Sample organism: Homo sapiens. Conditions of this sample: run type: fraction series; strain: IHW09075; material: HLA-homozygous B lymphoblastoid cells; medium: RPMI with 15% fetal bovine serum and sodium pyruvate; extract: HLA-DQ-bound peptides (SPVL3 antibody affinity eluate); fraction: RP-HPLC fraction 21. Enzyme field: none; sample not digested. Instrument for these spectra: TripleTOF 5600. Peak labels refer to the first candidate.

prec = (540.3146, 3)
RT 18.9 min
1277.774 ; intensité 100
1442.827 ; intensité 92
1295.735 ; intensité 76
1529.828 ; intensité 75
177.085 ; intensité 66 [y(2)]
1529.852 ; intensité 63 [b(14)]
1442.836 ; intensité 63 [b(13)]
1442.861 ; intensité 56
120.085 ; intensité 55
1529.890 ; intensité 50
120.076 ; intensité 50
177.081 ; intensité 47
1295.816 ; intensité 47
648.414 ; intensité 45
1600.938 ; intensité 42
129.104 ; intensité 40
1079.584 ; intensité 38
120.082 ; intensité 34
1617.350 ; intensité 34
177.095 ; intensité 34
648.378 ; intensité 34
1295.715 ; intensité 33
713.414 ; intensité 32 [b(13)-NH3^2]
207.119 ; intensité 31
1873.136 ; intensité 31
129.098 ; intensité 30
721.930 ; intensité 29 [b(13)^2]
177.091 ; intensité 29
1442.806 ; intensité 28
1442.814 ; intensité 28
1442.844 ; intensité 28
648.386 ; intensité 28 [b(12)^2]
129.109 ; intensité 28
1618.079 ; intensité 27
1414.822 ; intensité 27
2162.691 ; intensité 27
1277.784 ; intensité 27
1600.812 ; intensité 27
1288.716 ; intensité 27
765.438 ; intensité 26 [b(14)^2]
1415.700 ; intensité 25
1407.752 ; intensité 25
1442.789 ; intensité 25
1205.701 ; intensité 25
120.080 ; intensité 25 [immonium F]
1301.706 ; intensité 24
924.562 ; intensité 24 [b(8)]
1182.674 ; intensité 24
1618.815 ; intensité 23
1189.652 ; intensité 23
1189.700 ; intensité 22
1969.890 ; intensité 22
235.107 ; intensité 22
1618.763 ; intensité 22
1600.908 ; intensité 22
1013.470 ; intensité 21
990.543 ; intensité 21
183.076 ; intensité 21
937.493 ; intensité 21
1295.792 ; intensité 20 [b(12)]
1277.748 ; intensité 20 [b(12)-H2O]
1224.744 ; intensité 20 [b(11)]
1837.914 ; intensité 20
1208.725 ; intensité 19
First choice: LKVDKVIQAQTAFSA [0.90]
Calculated monoisotopic mass: 1617.9090 Da
Error: +8.0 ppm
Matched intensity: 19%
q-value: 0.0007
Protein: Syntenin-1 (SDCBP, O00560)
Protein positions: 10-24